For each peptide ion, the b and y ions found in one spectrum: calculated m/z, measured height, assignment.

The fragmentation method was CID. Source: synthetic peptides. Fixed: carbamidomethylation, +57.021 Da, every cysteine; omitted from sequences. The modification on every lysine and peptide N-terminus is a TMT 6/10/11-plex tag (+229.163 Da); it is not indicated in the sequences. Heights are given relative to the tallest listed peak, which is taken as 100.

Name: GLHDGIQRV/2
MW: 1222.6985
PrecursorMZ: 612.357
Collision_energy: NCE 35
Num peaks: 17
287.192 4 b1
326.684 1 b4++
355.195 6 b5++
400.276 8 b2
402.246 2 y3
411.737 3 b6++
475.766 5 b7++
537.335 9 b3
553.817 13 b8++
572.352 100 y5
652.362 92 b4
687.378 5 y6
709.383 3 b5
822.467 7 b6
824.437 7 y7
937.521 2 y8
950.526 3 b7

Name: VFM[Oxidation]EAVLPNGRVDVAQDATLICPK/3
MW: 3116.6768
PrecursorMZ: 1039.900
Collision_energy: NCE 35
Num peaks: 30
376.276 29 y1
473.328 71 y2
633.359 86 y3
746.443 43 y4
752.385 14 b4
823.422 14 b5
837.448 86 b13++
859.527 43 y5
886.982 29 b14++
922.491 71 b6
936.514 14 y15++
960.575 29 y6
986.530 100 b16++
993.536 29 y16++
1031.612 57 y7
1079.562 29 b18++
1098.604 43 y18++
1130.086 29 b19++
1146.639 43 y8
1148.138 29 y19++
1183.657 29 y20++
1186.628 57 b20++
1243.170 100 b21++
1248.178 29 y21++
1321.696 14 y22++
1323.185 71 b22++
1345.735 14 y10
1371.711 14 b23++
1395.230 57 y23++
1444.803 71 y11

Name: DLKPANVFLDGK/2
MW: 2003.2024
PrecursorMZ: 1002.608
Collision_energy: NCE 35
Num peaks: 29
345.197 5 b1
376.276 4 y1
433.297 55 y2
458.281 3 b2
548.324 8 y3
549.340 3 b6++
598.874 3 b7++
661.408 7 y4
672.408 2 b8++
728.950 2 b9++
773.971 10 y10++
786.464 18 b10++
808.477 11 y5
815.539 52 b3
830.514 100 y11++
907.545 6 y6
912.592 2 b4
983.629 7 b5
1021.588 6 y7
1092.625 2 y8
1097.672 7 b6
1189.678 61 y9
1196.740 6 b7
1343.809 6 b8
1456.893 7 b9
1546.936 5 y10
1571.920 52 b10
1628.941 3 b11
1660.020 4 y11